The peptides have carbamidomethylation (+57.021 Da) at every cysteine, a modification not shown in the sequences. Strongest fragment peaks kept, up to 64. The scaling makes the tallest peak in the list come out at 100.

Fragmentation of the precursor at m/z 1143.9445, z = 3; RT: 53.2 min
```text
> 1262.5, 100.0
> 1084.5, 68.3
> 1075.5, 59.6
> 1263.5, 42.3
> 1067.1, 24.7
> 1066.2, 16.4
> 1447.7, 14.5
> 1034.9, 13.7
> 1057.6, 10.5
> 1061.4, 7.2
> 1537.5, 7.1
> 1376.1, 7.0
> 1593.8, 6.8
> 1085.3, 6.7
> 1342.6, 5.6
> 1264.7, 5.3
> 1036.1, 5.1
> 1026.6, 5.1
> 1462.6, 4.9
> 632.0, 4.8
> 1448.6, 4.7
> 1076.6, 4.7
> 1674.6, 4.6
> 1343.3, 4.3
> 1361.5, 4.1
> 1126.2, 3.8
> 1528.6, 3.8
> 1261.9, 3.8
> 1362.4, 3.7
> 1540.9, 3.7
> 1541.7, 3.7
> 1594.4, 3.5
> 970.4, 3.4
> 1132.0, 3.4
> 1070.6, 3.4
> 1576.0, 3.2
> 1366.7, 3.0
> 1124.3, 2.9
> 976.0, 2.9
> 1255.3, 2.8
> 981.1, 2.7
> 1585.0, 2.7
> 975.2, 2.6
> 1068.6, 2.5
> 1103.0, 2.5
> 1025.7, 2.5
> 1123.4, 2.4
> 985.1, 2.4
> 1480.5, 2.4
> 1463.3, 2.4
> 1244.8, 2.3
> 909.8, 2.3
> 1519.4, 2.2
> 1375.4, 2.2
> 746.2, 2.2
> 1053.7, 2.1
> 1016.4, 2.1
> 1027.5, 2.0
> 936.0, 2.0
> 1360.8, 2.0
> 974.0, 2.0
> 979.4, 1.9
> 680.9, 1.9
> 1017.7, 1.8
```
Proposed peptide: YWGEPIPVIHWENGTSTTVPENELPLLLPK - probable, 90%
Monoisotopic mass: 3428.7656 Da; Precursor error: +13.4 ppm; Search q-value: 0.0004; Protein match: Leucine--tRNA ligase (leuS, A0A2T5IKM5); Species: Trichococcus patagoniensis; Order not fixed by the main ion series: Y1-W2, G3-E4, P5-I6, P7-T17, P20-L26, L27-K30
Fragment matches: 746.2 b6+ | 1034.9 b18++ | 1075.5 b19-H2O++ | 1084.5 b19++ | 1262.5 y11+ | 1263.5 y11+ isotope | 1342.6 y24++ | 1447.7 y26++ | 1462.6 y13+ | 1480.5 b26++ | 1540.9 y28++

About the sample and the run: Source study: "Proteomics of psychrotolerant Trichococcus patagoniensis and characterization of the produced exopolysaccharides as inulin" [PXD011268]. Origin (species): Trichococcus patagoniensis. Conditions of this sample: strain: DSM 18806T; material: cells; treatment: growth at 0 °C; extract: French press lysate, in-gel tryptic digest; fraction: gel slice b. Protease used: trypsin. Instrument: LTQ Orbitrap (fragmentation by CID). Expect fragment mass errors of up to 0.5 m/z.